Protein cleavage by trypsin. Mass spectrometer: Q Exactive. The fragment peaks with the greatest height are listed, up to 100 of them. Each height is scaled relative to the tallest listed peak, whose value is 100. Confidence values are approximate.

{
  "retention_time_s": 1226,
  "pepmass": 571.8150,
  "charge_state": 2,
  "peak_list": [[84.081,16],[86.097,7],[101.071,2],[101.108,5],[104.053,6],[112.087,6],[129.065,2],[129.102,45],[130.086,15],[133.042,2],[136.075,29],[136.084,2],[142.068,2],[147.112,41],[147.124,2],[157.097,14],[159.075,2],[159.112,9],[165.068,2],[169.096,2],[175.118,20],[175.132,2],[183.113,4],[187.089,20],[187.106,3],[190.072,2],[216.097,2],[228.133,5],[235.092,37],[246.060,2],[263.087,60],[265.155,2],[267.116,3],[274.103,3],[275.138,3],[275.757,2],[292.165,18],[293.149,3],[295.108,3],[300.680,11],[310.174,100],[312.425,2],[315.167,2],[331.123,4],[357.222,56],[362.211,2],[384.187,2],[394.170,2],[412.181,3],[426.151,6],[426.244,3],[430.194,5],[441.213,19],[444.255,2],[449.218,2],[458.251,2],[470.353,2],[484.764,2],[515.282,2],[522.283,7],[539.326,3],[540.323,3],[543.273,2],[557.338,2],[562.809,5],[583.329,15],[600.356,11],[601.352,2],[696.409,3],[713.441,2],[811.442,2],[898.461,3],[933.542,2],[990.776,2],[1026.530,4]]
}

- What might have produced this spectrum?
    VGASDLPATRR (very strong)

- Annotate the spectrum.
  - 175.118: y1
- 600.356: y5
- 300.680: y5²⁺
- 713.441: y6
- 357.222: y6²⁺
- 458.251: y8²⁺
- 522.283: y10²⁺
- 157.097: b2
- 228.133: b3
- 315.167: b4
- 430.194: b5
- 543.273: b6
- 484.764: b10²⁺
- 583.329: y5-NH3
- 292.165: y5-NH3²⁺
- 696.409: y6-NH3
- 811.442: y7-NH3
- 898.461: y8-NH3
- 1026.530: y10-NH3
- 412.181: b5-H2O
- 129.102: a2
- 515.282: a6
- 562.809: parent-H2O²⁺
- 216.097: internal GAS
- 274.103: internal ASD
- 331.123: internal GASD
- 426.244: internal PATR
- 86.097: imm L/I
- 112.087: imm R-NH3

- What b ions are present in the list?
  b2, b3, b4, b5, b6 and b10.

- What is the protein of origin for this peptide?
  DUF3386 family protein (NITMOv2_2388, A0A0K2GCX5), residues 192 to 202.